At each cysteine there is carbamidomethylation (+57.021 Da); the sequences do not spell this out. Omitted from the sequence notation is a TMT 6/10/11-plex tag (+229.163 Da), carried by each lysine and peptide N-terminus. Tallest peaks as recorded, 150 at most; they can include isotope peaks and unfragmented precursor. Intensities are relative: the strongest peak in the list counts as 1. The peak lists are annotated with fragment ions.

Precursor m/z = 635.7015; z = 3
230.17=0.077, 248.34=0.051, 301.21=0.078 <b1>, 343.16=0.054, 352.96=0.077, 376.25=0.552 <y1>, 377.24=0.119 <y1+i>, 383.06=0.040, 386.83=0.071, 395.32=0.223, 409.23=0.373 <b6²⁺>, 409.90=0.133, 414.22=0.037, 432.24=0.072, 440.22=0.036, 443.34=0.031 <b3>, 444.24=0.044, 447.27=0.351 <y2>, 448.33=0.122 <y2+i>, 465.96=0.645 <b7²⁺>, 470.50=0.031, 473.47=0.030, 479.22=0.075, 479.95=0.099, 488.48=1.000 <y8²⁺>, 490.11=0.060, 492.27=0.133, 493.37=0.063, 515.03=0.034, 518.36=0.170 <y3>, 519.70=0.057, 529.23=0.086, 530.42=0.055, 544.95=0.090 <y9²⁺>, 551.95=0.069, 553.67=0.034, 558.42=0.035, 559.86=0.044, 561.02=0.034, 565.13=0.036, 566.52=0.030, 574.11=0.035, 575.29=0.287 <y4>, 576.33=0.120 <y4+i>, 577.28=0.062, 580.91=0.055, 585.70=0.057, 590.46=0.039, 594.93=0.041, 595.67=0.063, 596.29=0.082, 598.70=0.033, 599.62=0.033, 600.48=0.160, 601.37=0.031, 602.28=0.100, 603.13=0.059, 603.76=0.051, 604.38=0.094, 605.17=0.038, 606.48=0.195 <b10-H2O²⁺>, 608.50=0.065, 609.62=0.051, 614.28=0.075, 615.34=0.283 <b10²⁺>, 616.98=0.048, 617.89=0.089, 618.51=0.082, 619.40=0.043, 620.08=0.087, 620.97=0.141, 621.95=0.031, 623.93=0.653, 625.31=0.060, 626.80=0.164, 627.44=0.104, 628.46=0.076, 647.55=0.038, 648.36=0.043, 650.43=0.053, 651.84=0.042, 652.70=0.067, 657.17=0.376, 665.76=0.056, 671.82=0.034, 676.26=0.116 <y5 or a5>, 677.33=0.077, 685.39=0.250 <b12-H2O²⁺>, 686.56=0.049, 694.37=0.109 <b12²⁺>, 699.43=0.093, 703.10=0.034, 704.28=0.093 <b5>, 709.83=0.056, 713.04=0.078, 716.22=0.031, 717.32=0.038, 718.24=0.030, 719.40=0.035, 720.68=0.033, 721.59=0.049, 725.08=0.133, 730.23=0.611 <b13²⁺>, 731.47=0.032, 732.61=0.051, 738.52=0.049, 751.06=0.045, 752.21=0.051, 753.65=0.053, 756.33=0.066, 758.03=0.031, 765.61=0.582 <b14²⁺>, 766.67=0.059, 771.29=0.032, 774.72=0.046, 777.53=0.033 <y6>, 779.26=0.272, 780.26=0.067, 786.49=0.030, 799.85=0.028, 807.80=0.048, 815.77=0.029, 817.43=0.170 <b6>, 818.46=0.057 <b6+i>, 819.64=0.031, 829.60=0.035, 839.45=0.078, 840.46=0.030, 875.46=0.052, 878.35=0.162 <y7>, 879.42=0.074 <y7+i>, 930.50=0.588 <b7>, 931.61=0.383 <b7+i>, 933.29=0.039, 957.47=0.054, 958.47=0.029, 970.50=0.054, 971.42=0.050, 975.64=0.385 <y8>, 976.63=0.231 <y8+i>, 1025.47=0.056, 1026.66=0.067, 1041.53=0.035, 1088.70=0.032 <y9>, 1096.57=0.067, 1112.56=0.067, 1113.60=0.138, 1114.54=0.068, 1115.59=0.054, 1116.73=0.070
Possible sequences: {"AAAM[+15.9949]NIIPTTTGAAK": 0.99}
Mass error: +1.0 ppm; Matched intensity: 50%; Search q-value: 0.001; Organism: Paratrimastix pyriformis

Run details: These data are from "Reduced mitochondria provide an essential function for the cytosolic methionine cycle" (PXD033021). Sample species: Paratrimastix pyriformis. Sample details: material: cells; tmt channels: differential centrifugation subcellular fractions (LOPIT). Cleavage enzyme: trypsin. Acquired on Orbitrap Fusion with CID. Fragment masses are of low resolution, good to about 0.5 m/z.